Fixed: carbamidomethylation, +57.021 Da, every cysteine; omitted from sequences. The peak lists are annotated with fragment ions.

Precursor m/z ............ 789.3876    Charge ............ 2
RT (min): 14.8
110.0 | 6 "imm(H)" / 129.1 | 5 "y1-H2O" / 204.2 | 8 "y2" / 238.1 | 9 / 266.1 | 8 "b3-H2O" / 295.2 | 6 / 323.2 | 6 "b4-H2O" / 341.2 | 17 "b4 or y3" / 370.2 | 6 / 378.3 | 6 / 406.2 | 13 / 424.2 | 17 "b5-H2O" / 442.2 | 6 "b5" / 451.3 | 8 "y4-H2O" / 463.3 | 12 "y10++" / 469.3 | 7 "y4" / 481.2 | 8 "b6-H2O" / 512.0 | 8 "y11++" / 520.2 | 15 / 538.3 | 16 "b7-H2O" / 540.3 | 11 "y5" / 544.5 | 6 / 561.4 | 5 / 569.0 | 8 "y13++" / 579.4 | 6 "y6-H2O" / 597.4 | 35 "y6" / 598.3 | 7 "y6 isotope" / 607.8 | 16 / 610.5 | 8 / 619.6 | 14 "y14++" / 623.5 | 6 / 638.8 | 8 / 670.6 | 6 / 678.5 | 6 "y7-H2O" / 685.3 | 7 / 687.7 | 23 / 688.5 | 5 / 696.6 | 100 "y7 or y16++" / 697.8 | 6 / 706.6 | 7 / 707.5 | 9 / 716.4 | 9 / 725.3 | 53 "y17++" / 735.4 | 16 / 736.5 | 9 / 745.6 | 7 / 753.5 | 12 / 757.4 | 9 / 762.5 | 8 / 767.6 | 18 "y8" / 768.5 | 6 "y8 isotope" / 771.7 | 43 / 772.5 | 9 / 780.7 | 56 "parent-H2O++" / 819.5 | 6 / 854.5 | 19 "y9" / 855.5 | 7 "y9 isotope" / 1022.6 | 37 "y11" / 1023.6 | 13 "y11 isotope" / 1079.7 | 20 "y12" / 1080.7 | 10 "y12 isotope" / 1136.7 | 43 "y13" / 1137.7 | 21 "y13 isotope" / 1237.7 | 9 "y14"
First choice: EGPGTGGPASAVGAQHGK
Estimated confidence: confident
Modifications: none | Intensity explained: 68% | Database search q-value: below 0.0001 | Species: Toxoplasma gondii

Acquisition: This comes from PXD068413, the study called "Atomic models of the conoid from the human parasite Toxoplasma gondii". Organism: Toxoplasma gondii. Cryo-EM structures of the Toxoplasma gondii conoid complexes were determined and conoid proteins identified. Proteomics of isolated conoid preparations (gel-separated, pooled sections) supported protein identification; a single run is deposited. Proteins were proteolysed with trypsin. Recorded on Orbitrap Eclipse. Fragment masses are of low resolution, good to about 0.5 m/z.